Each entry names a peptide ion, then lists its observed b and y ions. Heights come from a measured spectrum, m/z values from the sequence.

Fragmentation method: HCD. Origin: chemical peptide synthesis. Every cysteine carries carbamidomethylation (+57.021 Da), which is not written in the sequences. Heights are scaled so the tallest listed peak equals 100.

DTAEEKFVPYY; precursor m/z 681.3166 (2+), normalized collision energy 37
182.081/87 "y1",
217.082/38 "b2",
288.119/15 "b3",
345.145/93 "y2",
417.162/35 "b4",
442.197/90 "y3",
541.266/6 "y4",
546.204/46 "b5",
674.299/23 "b6",
688.334/4 "y5",
821.368/100 "b7",
920.436/61 "b8"

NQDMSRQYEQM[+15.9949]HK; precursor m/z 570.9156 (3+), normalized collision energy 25
147.113/2 "y1",
243.109/20 "b2",
280.136/1 "y4²⁺",
284.172/1 "y2",
358.136/5 "b3",
366.658/1 "b6²⁺",
426.189/1 "y6²⁺",
430.688/1 "b7²⁺",
489.176/1 "b4",
512.219/1 "b8²⁺",
568.269/3 "y8²⁺",
611.785/12 "y9²⁺",
677.306/18 "y10²⁺",
688.308/4 "y5",
732.309/1 "b6",
734.819/100 "y11²⁺",
782.817/2 "b12²⁺",
798.848/6 "y12²⁺",
851.372/2 "y6",
860.368/1 "b7"

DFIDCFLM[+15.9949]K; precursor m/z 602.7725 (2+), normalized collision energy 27
147.113/30 "y1",
263.103/80 "b2",
294.148/15 "y2",
376.187/16 "b3",
407.232/15 "y3",
471.725/31 "y7²⁺",
714.331/24 "y5",
829.358/100 "y6",
942.442/59 "y7"

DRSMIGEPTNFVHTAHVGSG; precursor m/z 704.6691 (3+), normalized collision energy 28
163.071/16 "y2",
220.093/7 "y3",
272.135/5 "b2",
302.150/4 "b5²⁺",
319.161/19 "y4",
383.186/32 "y8²⁺",
395.182/8 "b7²⁺",
432.720/12 "y9²⁺",
443.708/6 "b8²⁺",
456.220/12 "y5",
490.208/8 "b4",
494.232/6 "b9²⁺",
506.254/7 "y10²⁺",
527.257/10 "y6",
551.253/6 "b10²⁺",
563.275/11 "y11²⁺",
603.292/28 "b5",
624.788/30 "b11²⁺",
628.305/25 "y7",
660.313/22 "b6",
662.326/32 "y13²⁺",
674.322/11 "b12²⁺",
742.851/20 "b13²⁺",
765.364/58 "y8",
789.356/100 "b7",
793.375/15 "b14²⁺",
828.894/27 "b15²⁺",
864.432/24 "y9",
897.423/58 "b16²⁺",
946.957/6 "b17²⁺",
987.456/9 "b9",
1011.501/10 "y10",
1101.499/20 "b10",
1125.544/5 "y11",
1248.568/10 "b11",
1347.636/9 "b12"

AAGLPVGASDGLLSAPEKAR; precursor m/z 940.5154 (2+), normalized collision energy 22
175.119/1 "y1",
200.103/7 "b3",
313.187/14 "b4",
509.308/8 "b6",
600.346/16 "y5",
637.367/6 "b8",
671.383/6 "y6",
686.365/4 "y14²⁺",
724.399/4 "b9",
758.416/7 "y7",
784.426/100 "y16²⁺",
839.426/27 "b10",
869.478/13 "y18²⁺",
871.500/6 "y8",
1009.531/5 "b12",
1041.605/31 "y10",
1122.615/6 "b13",
1156.632/6 "y11",
1209.647/3 "b14",
1243.664/8 "y12",
1280.684/5 "b15",
1314.701/4 "y13",
1371.723/11 "y14",
1567.844/26 "y16"

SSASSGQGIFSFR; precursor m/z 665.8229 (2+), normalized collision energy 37
175.071/39 "b2",
175.119/82 "y1",
246.108/19 "b3",
322.187/24 "y2",
409.219/33 "y3",
556.288/86 "y4",
669.372/20 "y5",
726.393/100 "y6",
854.452/30 "y7",
911.473/77 "y8",
998.505/85 "y9",
1085.537/83 "y10",
1156.575/33 "y11"

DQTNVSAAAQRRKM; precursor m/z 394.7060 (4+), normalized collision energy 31
150.058/4 "y1",
244.093/25 "b2",
278.153/2 "y2",
287.501/1 "y7³⁺",
345.140/6 "b3",
395.229/11 "y6²⁺",
430.748/44 "y7²⁺",
459.183/10 "b4",
466.266/82 "y8²⁺",
509.782/100 "y9²⁺",
558.252/10 "b5",
559.317/5 "y10²⁺",
616.338/2 "y11²⁺"